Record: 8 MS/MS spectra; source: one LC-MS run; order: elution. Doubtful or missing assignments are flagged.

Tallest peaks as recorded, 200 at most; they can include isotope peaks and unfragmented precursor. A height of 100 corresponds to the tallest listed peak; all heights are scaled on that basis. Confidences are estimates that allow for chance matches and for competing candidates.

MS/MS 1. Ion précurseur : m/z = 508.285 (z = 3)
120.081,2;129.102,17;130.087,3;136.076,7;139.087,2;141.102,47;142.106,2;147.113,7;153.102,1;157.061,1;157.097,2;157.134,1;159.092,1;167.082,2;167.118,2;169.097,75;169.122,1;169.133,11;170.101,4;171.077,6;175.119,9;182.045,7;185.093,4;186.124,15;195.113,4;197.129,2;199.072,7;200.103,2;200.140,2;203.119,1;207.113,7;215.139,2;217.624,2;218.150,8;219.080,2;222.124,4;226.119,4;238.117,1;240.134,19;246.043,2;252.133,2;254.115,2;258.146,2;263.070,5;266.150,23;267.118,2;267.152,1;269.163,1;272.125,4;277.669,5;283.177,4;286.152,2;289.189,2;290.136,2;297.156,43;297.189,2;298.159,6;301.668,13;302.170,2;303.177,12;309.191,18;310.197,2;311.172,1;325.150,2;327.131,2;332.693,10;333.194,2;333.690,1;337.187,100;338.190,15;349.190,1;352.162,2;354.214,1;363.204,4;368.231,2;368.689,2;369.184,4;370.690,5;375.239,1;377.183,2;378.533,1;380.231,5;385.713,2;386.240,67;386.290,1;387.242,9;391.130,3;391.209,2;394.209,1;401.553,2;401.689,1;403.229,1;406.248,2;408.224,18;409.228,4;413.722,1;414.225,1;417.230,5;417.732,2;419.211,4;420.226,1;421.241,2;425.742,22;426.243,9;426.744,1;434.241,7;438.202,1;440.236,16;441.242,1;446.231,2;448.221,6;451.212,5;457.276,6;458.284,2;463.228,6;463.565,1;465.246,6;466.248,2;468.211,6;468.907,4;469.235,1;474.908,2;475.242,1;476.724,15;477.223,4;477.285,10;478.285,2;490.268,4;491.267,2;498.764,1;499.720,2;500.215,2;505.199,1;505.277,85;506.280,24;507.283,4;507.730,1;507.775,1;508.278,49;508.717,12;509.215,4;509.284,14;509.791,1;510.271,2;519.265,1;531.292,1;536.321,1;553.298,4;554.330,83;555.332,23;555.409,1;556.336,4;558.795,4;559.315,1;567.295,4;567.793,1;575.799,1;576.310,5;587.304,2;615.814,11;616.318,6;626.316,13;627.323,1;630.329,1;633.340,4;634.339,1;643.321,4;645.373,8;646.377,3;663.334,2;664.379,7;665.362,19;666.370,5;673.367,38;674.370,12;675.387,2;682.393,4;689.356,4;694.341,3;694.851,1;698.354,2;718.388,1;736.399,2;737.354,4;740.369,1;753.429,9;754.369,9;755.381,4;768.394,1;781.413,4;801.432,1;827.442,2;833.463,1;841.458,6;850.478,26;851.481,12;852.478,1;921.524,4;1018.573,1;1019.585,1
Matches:
1. PAPAPAPAPAQPAPAAK: 0.99
Annotated peaks: 337.187 b4; 505.277 b6; 554.330 y6; 169.097 b2; 386.240 y4; 141.102 a2; 297.156 internal PAQ; 673.367 b8; 850.478 y9; 506.280 b6 isotope; 266.150 b3; 555.332 y6 isotope; 425.742 y9(2+); 665.362 y7-17; 240.134 internal APA; 309.191 a4; 408.224 internal PAPAA; 129.102 y1-18; 338.190 b4 isotope; 851.481 y9 isotope; 674.370 b8 isotope; 477.285 a6; 753.429 y8; 387.242 y4 isotope; 426.243 y9(2+) isotope; 218.150 y2; 645.373 a8; 147.113 y1; 434.241 b5; 465.246 internal PAPAQ; 457.276 y5; 841.458 b10; 298.159 internal PAQ isotope; 277.669 y6(2+); 666.370 y7-17 isotope; 417.230 y9-17(2+); 226.119 internal QP; 170.101 b2 isotope; 556.336 y6 2nd isotope; 921.524 y10; 409.228 internal PAPAA isotope; 682.393 y7; 507.283 b6 2nd isotope; 646.377 a8 isotope; 130.087 y1-17; 200.140 y2-18; 406.248 a5; 289.189 y3; 478.285 a6 isotope; 417.732 y9-17(2+) isotope; 142.106 a2 isotope; 466.248 internal PAPAQ isotope; 200.103 internal AQ; 736.399 y8-17; 310.197 a4 isotope; 368.231 y4-18; 267.152 b3 isotope; 426.744 y9(2+) 2nd isotope; 1018.573 y11; 1019.585 y11 isotope; 311.172 internal APAA; 852.478 y9 2nd isotope; 394.209 internal PAQP

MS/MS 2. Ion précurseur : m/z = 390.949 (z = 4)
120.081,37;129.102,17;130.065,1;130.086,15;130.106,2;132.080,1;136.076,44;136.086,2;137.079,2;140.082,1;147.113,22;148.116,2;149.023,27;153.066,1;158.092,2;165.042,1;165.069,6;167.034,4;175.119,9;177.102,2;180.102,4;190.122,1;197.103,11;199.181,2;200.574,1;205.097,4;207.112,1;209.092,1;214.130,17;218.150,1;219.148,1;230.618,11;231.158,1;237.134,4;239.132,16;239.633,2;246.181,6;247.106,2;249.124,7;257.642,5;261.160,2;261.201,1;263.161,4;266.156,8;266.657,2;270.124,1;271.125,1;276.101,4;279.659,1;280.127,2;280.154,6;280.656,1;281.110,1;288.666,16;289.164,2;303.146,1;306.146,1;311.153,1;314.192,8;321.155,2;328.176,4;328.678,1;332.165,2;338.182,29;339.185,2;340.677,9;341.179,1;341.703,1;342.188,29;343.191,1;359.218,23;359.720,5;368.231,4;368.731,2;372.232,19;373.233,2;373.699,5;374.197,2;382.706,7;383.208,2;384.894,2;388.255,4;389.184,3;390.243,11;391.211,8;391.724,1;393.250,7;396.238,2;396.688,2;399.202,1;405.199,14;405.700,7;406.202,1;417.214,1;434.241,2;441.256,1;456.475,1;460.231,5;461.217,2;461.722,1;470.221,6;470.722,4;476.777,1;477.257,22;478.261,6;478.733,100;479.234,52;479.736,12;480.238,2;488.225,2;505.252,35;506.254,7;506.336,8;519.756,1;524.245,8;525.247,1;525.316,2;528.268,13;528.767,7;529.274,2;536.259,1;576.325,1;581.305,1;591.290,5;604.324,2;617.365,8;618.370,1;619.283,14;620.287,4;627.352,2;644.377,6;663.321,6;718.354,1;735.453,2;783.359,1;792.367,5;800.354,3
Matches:
1. GRQYVFERGEYR isolated at M+1: 0.99
Annotated peaks: 478.733 y7(2+); 479.234 y7(2+) isotope; 136.076 imm(Y); 120.081 imm(F); 505.252 b4; 338.182 y2; 342.188 b3; 477.257 a4; 214.130 b2; 405.199 y6(2+); 528.268 y8(2+); 479.736 y7(2+) 2nd isotope; 197.103 b2-17; 175.119 y1; 340.677 y5(2+); 524.245 y4; 314.192 a3; 506.254 b4 isotope; 528.767 y8(2+) isotope; 405.700 y6(2+) isotope; 663.321 y5-17; 478.261 a4 isotope; 470.221 y7-17(2+); 792.367 y6-17; 470.722 y7-17(2+) isotope; 137.079 imm(Y) isotope; 321.155 y2-17; 158.092 y1-17; 339.185 y2 isotope; 604.324 b5; 488.225 b4-17; 332.165 y5-17(2+); 480.238 y7(2+) 3rd isotope; 529.274 y8(2+) 2nd isotope; 396.688 y6-17(2+); 343.191 b3 isotope; 341.179 y5(2+) isotope; 576.325 a5; 525.247 y4 isotope; 406.202 y6(2+) 2nd isotope; 519.756 y8-17(2+)

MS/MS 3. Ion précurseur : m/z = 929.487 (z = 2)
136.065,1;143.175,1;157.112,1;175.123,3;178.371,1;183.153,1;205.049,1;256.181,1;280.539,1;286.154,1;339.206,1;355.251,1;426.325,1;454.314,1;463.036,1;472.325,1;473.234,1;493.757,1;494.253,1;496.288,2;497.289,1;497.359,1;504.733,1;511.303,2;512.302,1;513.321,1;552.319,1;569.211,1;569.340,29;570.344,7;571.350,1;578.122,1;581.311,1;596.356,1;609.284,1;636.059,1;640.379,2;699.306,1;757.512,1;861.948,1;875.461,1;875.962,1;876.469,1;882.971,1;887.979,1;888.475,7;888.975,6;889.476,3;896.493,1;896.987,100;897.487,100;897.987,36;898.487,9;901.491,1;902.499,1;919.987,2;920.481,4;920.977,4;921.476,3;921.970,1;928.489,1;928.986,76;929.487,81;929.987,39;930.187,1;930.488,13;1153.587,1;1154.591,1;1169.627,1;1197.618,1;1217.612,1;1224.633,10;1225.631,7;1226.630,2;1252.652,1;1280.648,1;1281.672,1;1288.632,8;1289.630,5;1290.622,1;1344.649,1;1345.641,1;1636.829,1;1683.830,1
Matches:
1. RVVVDAPAGASSSM[+15.9949]PLQR isolated at M+1: 0.55
2. none of these: 0.45
Annotated peaks: 896.987 precursor-64(2+); 897.487 precursor-64(2+) isotope; 929.487 precursor(2+) isotope; 928.986 precursor(2+); 929.987 precursor(2+) 2nd isotope; 897.987 precursor-64(2+) 2nd isotope; 569.340 b5; 930.488 precursor(2+) 3rd isotope; 1224.633 y13-64; 898.487 precursor-64(2+) 3rd isotope; 1288.632 y13; 570.344 b5 isotope; 1225.631 y13-64 isotope; 1289.630 y13 isotope; 920.481 precursor-17(2+); 920.977 precursor-17(2+) isotope; 921.476 precursor-17(2+) 2nd isotope; 496.288 y4-17; 640.379 b6; 919.987 precursor-18(2+); 1226.630 y13-64 2nd isotope; 552.319 b5-17; 921.970 precursor-17(2+) 3rd isotope; 1344.649 b14; 571.350 b5 2nd isotope; 1683.830 y17-17; 286.154 y2-17; 454.314 b4; 928.489 y9-64; 1169.627 a13; 1197.618 b13; 1345.641 b14 isotope; 497.289 y4-17 isotope

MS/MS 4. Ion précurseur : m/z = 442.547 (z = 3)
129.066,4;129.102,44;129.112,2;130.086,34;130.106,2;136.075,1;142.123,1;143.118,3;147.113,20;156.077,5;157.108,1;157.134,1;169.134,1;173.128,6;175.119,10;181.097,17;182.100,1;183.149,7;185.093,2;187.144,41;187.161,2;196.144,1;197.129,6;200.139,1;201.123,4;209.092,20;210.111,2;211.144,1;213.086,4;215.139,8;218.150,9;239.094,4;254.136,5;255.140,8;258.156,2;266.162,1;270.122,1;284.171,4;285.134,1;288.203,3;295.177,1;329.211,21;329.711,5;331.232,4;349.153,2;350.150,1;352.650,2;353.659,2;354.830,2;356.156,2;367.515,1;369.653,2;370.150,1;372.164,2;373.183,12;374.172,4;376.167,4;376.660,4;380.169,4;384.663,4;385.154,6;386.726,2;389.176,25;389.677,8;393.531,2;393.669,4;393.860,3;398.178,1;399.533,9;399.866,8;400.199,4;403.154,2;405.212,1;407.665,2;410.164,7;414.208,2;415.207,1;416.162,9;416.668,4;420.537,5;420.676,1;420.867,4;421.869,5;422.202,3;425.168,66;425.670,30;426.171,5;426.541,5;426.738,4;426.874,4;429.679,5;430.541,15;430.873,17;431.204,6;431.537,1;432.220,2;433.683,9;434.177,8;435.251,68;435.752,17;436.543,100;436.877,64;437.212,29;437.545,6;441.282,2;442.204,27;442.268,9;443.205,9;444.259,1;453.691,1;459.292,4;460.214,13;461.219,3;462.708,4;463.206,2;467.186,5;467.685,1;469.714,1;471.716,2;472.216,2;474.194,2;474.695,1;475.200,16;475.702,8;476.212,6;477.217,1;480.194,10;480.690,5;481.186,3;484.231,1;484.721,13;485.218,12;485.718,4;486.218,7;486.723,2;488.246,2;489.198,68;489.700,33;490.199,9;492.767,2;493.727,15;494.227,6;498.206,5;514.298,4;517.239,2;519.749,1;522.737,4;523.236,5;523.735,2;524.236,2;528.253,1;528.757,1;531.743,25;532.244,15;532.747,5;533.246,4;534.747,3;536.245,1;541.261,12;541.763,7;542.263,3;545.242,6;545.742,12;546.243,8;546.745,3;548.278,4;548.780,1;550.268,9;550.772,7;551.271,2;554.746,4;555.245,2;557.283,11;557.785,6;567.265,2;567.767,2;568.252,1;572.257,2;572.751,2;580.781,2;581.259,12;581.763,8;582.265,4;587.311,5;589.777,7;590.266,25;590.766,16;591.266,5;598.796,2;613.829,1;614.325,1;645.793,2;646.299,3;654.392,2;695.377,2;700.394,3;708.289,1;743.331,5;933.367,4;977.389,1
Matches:
1. EPITVSSDQIAK plus a calcium ion in place of two protons (+37.947 Da), site not determined: 0.90
Annotated peaks: 436.543 precursor-18(3+); 436.877 precursor-18(3+) isotope; 129.102 y1-18; 130.086 y1-17; 437.212 precursor-18(3+) 2nd isotope; 209.092 b2-18; 147.113 y1; 493.727 y9(2+); 484.721 y9-18(2+); 541.261 y10-18(2+); 485.218 y9-18(2+) isotope; 218.150 y2; 550.268 y10(2+); 399.533 y11(3+); 399.866 y11(3+) isotope; 541.763 y10-18(2+) isotope; 550.772 y10(2+) isotope; 385.154 y7-17(2+); 494.227 y9(2+) isotope; 437.545 precursor-18(3+) 3rd isotope; 393.669 y7(2+); 485.718 y9-18(2+) 2nd isotope; 201.123 y2-17; 400.199 y11(3+) 2nd isotope; 331.232 y3; 384.663 y7-18(2+); 459.292 y4; 542.263 y10-18(2+) 2nd isotope; 598.796 y11(2+); 441.282 y4-18; 130.106 y1-18 isotope; 551.271 y10(2+) 2nd isotope; 200.139 y2-18; 977.389 b9-18; 350.150 y6(2+)

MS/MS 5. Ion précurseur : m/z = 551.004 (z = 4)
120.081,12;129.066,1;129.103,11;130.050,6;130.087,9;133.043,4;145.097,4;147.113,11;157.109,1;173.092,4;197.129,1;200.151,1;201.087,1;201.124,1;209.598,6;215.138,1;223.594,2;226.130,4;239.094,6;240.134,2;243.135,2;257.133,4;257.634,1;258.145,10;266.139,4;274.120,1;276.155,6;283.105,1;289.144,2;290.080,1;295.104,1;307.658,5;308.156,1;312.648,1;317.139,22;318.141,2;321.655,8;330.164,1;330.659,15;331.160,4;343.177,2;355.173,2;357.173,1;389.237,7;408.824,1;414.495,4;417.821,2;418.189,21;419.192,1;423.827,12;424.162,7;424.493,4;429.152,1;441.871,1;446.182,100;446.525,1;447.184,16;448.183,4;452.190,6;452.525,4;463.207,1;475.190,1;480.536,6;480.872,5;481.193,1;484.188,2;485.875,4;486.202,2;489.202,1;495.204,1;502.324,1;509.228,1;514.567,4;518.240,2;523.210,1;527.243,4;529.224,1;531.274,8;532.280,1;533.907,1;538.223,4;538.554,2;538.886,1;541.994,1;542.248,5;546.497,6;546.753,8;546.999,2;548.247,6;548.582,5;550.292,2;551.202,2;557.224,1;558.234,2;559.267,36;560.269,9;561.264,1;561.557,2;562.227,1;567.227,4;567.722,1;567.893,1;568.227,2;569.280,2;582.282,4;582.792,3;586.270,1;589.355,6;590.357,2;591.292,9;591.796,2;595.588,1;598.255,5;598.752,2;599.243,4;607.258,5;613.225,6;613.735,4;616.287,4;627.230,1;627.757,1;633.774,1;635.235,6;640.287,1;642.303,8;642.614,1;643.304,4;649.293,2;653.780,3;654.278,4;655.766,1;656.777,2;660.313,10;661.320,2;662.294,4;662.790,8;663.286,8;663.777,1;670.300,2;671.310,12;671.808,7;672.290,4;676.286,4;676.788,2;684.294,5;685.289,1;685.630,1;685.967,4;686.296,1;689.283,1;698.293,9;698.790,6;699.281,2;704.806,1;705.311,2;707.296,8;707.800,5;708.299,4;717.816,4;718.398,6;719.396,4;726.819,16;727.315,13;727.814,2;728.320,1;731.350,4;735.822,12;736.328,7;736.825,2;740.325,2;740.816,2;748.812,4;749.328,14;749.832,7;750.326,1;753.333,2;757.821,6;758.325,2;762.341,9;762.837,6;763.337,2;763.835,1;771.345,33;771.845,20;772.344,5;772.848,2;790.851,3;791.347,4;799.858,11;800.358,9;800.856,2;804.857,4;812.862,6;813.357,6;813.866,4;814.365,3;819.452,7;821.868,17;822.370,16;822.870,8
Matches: no confident match

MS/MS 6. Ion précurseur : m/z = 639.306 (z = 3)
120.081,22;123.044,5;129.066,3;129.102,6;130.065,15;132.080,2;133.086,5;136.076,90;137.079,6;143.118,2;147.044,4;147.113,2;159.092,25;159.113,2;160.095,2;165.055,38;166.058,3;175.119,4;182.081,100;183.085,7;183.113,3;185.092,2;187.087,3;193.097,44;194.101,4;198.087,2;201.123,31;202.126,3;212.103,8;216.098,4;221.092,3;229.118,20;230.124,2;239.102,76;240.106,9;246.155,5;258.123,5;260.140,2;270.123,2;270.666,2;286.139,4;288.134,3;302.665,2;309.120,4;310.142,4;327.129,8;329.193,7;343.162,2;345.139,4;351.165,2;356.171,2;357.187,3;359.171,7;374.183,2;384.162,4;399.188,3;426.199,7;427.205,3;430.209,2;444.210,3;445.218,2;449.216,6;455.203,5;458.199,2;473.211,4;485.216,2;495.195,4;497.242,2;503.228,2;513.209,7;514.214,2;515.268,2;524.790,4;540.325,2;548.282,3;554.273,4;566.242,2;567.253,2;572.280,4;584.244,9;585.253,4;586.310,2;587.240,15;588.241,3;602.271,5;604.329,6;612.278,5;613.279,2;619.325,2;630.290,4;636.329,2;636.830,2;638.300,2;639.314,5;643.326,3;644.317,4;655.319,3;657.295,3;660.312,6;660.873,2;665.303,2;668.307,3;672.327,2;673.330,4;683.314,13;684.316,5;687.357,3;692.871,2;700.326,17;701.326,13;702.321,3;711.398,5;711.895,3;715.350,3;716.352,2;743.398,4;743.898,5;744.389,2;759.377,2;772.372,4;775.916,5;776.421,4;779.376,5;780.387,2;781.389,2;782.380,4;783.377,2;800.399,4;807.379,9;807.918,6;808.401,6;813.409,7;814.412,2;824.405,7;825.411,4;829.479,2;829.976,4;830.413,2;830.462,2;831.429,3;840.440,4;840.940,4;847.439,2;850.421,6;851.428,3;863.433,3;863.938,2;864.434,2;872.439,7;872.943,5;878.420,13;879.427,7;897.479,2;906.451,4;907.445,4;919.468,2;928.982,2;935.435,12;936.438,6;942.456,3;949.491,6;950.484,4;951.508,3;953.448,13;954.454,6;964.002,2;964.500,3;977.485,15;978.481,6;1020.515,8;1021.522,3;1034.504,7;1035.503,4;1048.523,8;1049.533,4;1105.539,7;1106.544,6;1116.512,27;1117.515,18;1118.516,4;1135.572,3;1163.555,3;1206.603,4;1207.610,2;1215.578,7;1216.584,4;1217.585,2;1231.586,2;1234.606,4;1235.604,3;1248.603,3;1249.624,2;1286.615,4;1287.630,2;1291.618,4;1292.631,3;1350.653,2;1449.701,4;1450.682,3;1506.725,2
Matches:
1. VEGGTWAVYERPNFAGY: 0.99
Annotated peaks: 182.081 y1; 136.076 imm(Y); 239.102 y2; 201.123 a2; 1116.512 y9; 159.092 imm(W); 120.081 imm(F); 229.118 b2; 1117.515 y9 isotope; 953.448 y8; 683.314 b7-18; 935.435 y8-18; 240.106 y2 isotope; 807.379 y7-17; 212.103 internal PN; 359.171 internal TWA; 426.199 b5-18; 1215.578 y10; 824.405 y7; 183.085 y1 isotope; 936.438 y8-18 isotope; 137.079 imm(Y) isotope; 449.216 internal YER; 954.454 y8 isotope; 684.316 b7-18 isotope; 612.278 b6-18; 258.123 internal WA; 673.330 b12(2+); 1118.516 y9 2nd isotope; 825.411 y7 isotope; 1216.584 y10 isotope; 216.098 internal GGT; 1286.615 y11; 286.139 b3; 310.142 y3; 800.399 b8; 630.290 b6; 345.139 internal EGGT; 782.380 b8-18; 668.307 y6; 202.126 a2 isotope; 427.205 b5-18 isotope; 288.134 internal TW; 1248.603 b11; 444.210 b5; 129.066 internal AG; 221.092 y2-18; 548.282 internal VYER; 198.087 internal GGT-18; 1231.586 b11-17; 260.140 internal TW-28; 230.124 b2 isotope; 613.279 b6-18 isotope; 1287.630 y11 isotope; 160.095 imm(W) isotope; 430.209 internal PNFA; 270.123 internal TW-18; 343.162 b4; 783.377 b8-18 isotope; 1217.585 y10 2nd isotope

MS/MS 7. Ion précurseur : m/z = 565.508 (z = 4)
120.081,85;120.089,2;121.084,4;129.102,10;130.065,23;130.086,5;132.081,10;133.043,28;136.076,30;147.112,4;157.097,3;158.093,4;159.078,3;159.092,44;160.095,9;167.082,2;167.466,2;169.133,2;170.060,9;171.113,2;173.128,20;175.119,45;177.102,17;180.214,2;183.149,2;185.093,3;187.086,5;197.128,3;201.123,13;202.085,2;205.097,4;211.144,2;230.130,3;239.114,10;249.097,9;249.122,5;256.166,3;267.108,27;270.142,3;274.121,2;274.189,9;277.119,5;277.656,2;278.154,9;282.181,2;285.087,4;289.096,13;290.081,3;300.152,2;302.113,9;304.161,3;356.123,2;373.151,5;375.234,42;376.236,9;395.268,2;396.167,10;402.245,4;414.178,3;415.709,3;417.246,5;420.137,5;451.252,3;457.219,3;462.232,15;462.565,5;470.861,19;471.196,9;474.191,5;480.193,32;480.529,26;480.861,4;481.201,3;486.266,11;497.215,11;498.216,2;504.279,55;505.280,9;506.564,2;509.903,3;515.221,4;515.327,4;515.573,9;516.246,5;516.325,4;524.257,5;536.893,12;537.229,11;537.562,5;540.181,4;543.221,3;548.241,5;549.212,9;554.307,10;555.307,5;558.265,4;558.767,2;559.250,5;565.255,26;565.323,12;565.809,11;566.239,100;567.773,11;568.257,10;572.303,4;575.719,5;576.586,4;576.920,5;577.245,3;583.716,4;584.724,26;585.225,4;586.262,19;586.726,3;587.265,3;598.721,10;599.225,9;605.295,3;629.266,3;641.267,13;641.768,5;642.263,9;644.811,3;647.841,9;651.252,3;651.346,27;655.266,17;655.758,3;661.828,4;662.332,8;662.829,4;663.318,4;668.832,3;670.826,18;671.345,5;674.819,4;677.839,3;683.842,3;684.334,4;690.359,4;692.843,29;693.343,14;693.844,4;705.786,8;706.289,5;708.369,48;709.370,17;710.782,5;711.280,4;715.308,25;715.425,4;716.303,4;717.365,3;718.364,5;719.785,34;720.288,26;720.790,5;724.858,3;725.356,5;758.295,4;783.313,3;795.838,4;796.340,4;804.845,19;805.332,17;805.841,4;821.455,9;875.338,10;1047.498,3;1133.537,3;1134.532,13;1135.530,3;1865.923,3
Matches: unidentified

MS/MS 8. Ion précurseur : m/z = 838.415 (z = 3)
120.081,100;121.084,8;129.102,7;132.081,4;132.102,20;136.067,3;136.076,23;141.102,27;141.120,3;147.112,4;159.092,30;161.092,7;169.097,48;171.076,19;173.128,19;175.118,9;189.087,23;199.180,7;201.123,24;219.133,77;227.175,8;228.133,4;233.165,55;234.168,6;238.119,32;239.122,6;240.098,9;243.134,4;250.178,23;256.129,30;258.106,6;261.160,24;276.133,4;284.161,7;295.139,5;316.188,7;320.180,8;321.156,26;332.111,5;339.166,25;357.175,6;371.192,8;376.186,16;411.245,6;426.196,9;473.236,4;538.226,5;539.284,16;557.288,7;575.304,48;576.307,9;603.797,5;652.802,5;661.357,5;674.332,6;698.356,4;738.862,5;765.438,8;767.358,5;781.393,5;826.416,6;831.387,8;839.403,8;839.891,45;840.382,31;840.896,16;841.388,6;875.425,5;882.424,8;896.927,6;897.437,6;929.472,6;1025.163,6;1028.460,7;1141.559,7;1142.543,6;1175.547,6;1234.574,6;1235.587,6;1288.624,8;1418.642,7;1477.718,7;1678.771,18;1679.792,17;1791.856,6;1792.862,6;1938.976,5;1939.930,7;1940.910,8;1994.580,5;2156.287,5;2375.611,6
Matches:
1. LFDQFFGEHLLESDLFPASTSL: 0.99
Annotated peaks: 120.081 imm(F); 219.133 y2; 233.165 a2; 575.304 y6; 238.119 internal PAS-18; 256.129 internal PAS; 261.160 b2; 201.123 y2-18; 132.102 y1; 1678.771 b14; 376.186 b3; 576.307 y6 isotope; 121.084 imm(F) isotope; 831.387 b14-17(2+); 320.180 y3; 557.288 y6-18; 1791.856 b15; 674.332 b11(2+); 1235.587 b10 isotope; 234.168 a2 isotope; 357.175 internal PAST; 1234.574 b10; 1792.862 b15 isotope; 239.122 internal PAS-18 isotope; 332.111 internal ESD; 538.226 internal FDQF; 738.862 b12(2+); 473.236 internal DLFP

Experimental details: The analysed material came from Bos taurus. Sample conditions: material: lens cortex (laser capture microdissected). Enzymatic digestion was performed using trypsin. Acquisition: HCD on Q Exactive Plus.